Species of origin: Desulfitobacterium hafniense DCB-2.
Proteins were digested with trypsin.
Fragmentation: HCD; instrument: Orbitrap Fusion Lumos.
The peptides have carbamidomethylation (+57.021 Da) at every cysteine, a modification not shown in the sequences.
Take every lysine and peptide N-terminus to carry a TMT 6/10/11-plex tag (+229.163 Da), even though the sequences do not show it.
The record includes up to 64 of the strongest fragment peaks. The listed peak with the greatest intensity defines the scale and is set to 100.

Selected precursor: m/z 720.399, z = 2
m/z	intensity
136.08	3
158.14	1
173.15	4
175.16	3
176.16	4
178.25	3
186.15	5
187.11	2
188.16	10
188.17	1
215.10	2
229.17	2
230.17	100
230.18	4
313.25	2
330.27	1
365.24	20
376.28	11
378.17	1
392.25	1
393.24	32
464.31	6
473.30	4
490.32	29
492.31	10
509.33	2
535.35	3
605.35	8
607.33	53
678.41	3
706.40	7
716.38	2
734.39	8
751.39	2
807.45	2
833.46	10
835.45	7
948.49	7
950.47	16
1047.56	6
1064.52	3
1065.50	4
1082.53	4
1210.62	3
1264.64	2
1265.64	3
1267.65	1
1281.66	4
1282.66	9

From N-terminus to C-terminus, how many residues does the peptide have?
Length: 8 residues.

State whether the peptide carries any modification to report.
No modification to report.

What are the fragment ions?
376.28 is y1 +K | 490.32 is y2 +N | 605.35 is y3 +D | 734.39 is y4 +E | 833.46 is y5 +V | 948.49 is y6 +D | 1047.56 is y7 +V | 393.24 is b1 +Y | 492.31 is b2 +V | 607.33 is b3 +D | 706.40 is b4 +V | 835.45 is b5 +E | 950.47 is b6 +D | 1064.52 is b7 +N | 473.30 is y2-NH3 | 716.38 is y4-H2O | 365.24 is a1 | 464.31 is a2 | 678.41 is a4 | 807.45 is a5 | 187.11 is int(VD-CO) | 215.10 is int(VD) | 136.08 is imm. Y | 230.17 is cleaved tag

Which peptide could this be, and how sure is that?
YVDVEDNK - 0.99